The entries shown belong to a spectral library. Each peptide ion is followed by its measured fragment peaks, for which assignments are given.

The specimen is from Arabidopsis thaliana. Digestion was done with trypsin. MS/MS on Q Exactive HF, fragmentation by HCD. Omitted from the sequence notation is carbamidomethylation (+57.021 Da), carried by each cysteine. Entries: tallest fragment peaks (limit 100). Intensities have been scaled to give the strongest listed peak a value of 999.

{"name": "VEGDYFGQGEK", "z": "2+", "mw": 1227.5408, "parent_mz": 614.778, "ms2": {"102.055": [126, "immonium E"],"110.071": 131,"111.156": 20,"120.081": [26, "immonium F"],"129.102": [117, "y1-18"],"130.086": [65, "y1-17"],"135.772": 12,"136.076": [199, "immonium Y"],"147.113": [111, "y1"],"169.060": [21, "int. EG-18"],"173.128": 16,"175.119": 19,"178.053": 15,"183.112": 80,"183.149": 16,"186.088": [13, "int. GQ"],"187.071": [22, "int. EG"],"201.102": 27,"201.123": [999, "a2"],"209.630": 73,"209.655": 81,"210.025": 227,"223.156": 19,"229.118": [580, "b2"],"235.118": 54,"251.149": 30,"276.155": [22, "y2"],"284.086": [16, "int. EGD-18"],"286.139": [59, "b3"],"286.443": 13,"301.956": 52,"302.096": [15, "int. EGD"],"310.175": 16,"311.139": [19, "int. YF"],"324.147": 23,"325.162": 16,"333.178": [102, "y3"],"378.139": 13,"401.163": [30, "b4"],"419.155": 24,"434.955": 15,"441.495": 14,"444.209": [14, "y4-17"],"447.149": 47,"461.234": [18, "y4"],"483.211": 12,"514.299": 20,"518.257": [363, "y5"],"530.246": 15,"551.233": 20,"665.325": [264, "y6"],"828.385": [222, "y7"],"943.415": [29, "y8"],"982.421": [19, "y9-18"],"983.409": [19, "y9-17"],"1000.436": [905, "y9"],"1000.674": 26,"1002.456": 48,"1111.468": [33, "y10-18"],"1112.478": 56,"1129.476": [224, "y10"]}}
Confidence in the match: 99%

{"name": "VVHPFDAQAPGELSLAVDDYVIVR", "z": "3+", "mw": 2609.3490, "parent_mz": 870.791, "ms2": {"101.071": [17, "immonium Q"],"107.272": 36,"108.721": 33,"110.072": [63, "immonium H"],"116.614": 36,"120.081": [48, "immonium F"],"143.118": [34, "int. AV-28"],"155.082": [108, "int. PG"],"171.113": [21, "int. AV"],"173.128": [85, "int. LS-28"],"175.119": [202, "y1"],"200.103": [44, "int. AQ"],"201.123": [75, "int. LS"],"243.133": [18, "int. EL"],"256.129": 87,"272.160": [58, "int. SLA"],"274.187": [145, "y2"],"284.124": [714, "int. PGE"],"296.196": 21,"300.155": [17, "int. GEL"],"302.105": 74,"327.167": 16,"336.118": 46,"336.203": [143, "b3"],"355.161": [86, "int. APGE"],"369.215": 65,"387.271": [223, "y3"],"397.208": [296, "int. PGEL"],"421.208": 16,"447.727": [21, "b8(2+)"],"448.218": 17,"449.204": 37,"466.231": 218,"468.243": 45,"483.246": [42, "b9(2+)"],"484.242": [105, "int. PGELS"],"486.338": [100, "y4"],"493.193": [16, "int. VDDY"],"530.308": 21,"537.265": 57,"559.251": [35, "int. PFDAQ"],"560.281": [40, "b11(2+)"],"579.310": 47,"580.324": [16, "b5"],"597.327": [35, "int. PGELSL"],"610.801": 21,"616.289": [18, "b12-17(2+)"],"616.789": 33,"624.804": [211, "b12(2+)"],"630.290": [95, "int. PFDAQA"],"649.403": [270, "y5"],"666.829": 17,"668.362": 70,"672.330": 20,"673.334": 51,"675.343": 17,"681.341": [103, "b13(2+)"],"695.348": [19, "b6"],"715.855": [154, "b14-18(2+)"],"718.383": 129,"724.864": [104, "b14(2+)"],"758.397": 22,"763.396": 18,"764.430": [260, "y6"],"766.391": [67, "b7"],"767.374": 58,"768.358": 18,"772.396": [82, "b15-18(2+)"],"781.401": [54, "b15(2+)"],"783.418": 19,"814.435": [17, "y15-18(2+)"],"816.920": [78, "b16(2+)"],"823.443": [95, "y15(2+)"],"831.472": 44,"866.430": 59,"879.457": [738, "y7"],"882.453": 17,"894.446": [273, "b8"],"937.489": [51, "a9"],"947.481": [17, "b9-18"],"948.471": 21,"957.467": 19,"965.484": [885, "b9"],"966.277": 18,"978.526": [868, "y8"],"1034.508": 16,"1036.512": 37,"1049.562": [999, "y9"],"1119.551": [20, "b11"],"1147.591": 40,"1162.644": [247, "y10"],"1165.592": 33,"1231.670": [19, "y11-18"],"1248.606": [194, "b12"],"1249.671": [417, "y11"],"1361.681": [54, "b13"],"1362.740": 111,"1430.698": [78, "b14-18"],"1448.718": [45, "b14"],"1645.861": [17, "y15"]}}
Confidence in the match: 99%

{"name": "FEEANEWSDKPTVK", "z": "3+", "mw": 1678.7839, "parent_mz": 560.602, "ms2": {"102.055": [93, "immonium E"],"103.055": 30,"110.072": 28,"114.284": 15,"120.015": 15,"120.081": [999, "immonium F"],"120.091": 24,"129.102": [116, "y1-18"],"130.065": 26,"130.087": [39, "y1-17"],"147.112": [123, "y1"],"155.118": 22,"159.092": [97, "immonium W"],"183.076": 20,"183.113": 33,"186.090": 100,"187.071": 19,"200.140": 153,"208.852": 172,"228.135": 78,"240.098": 16,"244.093": [63, "int. NE"],"246.181": [20, "y2"],"248.993": 15,"249.124": [460, "a2"],"277.118": [231, "b2"],"297.119": [82, "int. EAN-18"],"299.171": 24,"301.129": 22,"302.093": 93,"315.131": [85, "int. EAN"],"316.130": [18, "int. EW"],"341.144": 34,"375.194": 76,"404.922": 17,"426.163": 37,"440.216": 30,"444.174": [32, "int. EEAN"],"444.282": [145, "y4"],"572.377": [101, "y5"],"602.303": [22, "y10(2+)"],"602.812": 23,"628.328": 22,"629.322": 19,"637.822": [66, "y11(2+)"],"687.402": [37, "y6"],"693.340": [66, "y12-18(2+)"],"695.302": 68,"702.346": [131, "y12(2+)"],"716.298": 25,"722.336": 19,"727.764": 18,"749.385": 217,"757.856": [24, "y13-18(2+)"],"766.871": [26, "y13(2+)"],"774.441": [199, "y7"],"780.430": 23,"799.331": 66,"800.349": 23,"817.345": 26,"818.360": 17,"823.364": 62,"894.403": 153,"960.516": [134, "y8"],"961.531": 29,"1017.469": 22,"1024.484": 19,"1089.554": [32, "y9"]}}
Confidence in the match: 99%

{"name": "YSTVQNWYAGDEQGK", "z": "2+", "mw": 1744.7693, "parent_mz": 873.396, "ms2": {"101.071": [58, "immonium Q"],"110.072": 146,"120.081": 84,"129.102": [178, "y1-18"],"136.076": [533, "immonium Y"],"147.113": [88, "y1"],"153.077": 67,"155.118": 52,"173.128": [206, "int. TV-28"],"175.118": 63,"181.072": 81,"183.113": [55, "int. TV-18"],"186.124": [53, "y2-18"],"200.138": [50, "int. VQ-28"],"201.123": [146, "int. TV"],"204.135": [269, "y2"],"209.104": 68,"223.108": [83, "a2"],"227.102": 186,"228.134": [173, "int. VQ"],"230.081": 748,"232.139": 50,"233.092": [180, "b2-18"],"243.108": [86, "int. QN"],"244.165": 68,"251.102": [141, "b2"],"252.103": 61,"270.145": 70,"301.944": 166,"301.984": 102,"303.177": 301,"311.106": 85,"314.181": [70, "y3-18"],"315.166": [87, "y3-17"],"316.128": 247,"322.112": 90,"329.181": [52, "int. TVQ"],"332.192": [237, "y3"],"334.139": [999, "b3-18"],"339.142": 56,"342.126": 140,"352.150": [237, "b3"],"381.140": 77,"399.150": 190,"405.217": 121,"412.180": 53,"423.225": [205, "a4"],"429.186": [57, "int. QNW"],"433.211": [333, "b4-18"],"443.226": [149, "y4-18"],"451.221": [94, "b4"],"461.237": [274, "y4"],"468.171": 56,"468.245": 76,"473.224": 623,"496.164": 79,"514.174": 309,"530.243": 154,"562.265": 52,"575.223": 60,"576.259": [73, "y5"],"579.281": [55, "b5"],"592.253": [61, "int. QNWY"],"610.247": 71,"627.272": 48,"628.270": 91,"633.284": [693, "y6"],"638.242": 56,"645.272": 507,"646.272": 647,"676.295": [67, "b6-17"],"682.231": 264,"692.304": 54,"704.322": [872, "y7"],"717.851": 148,"718.347": 258,"742.309": 88,"756.346": 71,"759.359": 153,"809.372": 82,"820.882": 55,"845.357": 58,"852.878": 243,"855.393": 92,"856.376": 68,"862.363": [53, "b7-17"],"864.896": 74,"867.384": [857, "y8"],"926.351": 49,"1023.511": 61,"1047.464": 60,"1053.468": [442, "y9"],"1134.482": 60,"1150.480": [66, "y10-17"],"1167.506": [697, "y10"],"1278.546": [358, "y11-17"],"1295.554": [421, "y11"],"1394.641": [67, "y12"],"1405.642": 59,"1434.684": 248}}
Confidence in the match: 99%